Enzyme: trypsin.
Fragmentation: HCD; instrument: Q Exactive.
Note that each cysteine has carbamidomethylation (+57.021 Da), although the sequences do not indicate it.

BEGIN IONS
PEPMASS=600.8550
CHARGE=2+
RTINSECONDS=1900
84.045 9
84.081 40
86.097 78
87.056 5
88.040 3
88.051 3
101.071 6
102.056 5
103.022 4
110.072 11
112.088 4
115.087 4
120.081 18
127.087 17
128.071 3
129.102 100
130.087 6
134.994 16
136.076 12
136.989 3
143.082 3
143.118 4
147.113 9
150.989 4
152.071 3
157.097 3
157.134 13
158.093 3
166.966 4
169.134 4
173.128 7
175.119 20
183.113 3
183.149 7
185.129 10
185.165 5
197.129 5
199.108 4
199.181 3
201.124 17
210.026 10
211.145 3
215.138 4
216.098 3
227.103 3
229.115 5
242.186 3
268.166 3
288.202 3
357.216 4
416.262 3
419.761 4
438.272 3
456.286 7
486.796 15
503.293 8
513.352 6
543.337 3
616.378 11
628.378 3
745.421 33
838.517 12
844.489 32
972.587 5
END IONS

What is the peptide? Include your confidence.
DLKVELSQLR (near certain, 99%)

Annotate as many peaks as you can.
175.119 (y1), 288.202 (y2), 416.262 (y3), 503.293 (y4), 616.378 (y5), 745.421 (y6), 844.489 (y7), 972.587 (y8), 486.796 (y8^2+), 543.337 (y9^2+), 229.115 (b2), 357.216 (b3), 456.286 (b4), 158.093 (y1-NH3), 438.272 (b4-H2O), 88.040 (a1), 201.124 (a2), 84.045 (immonium E-H2O), 84.081 (immonium K-NH3), 86.097 (immonium L/I), 101.071 (immonium Q), 102.056 (immonium E), 112.088 (immonium R-NH3)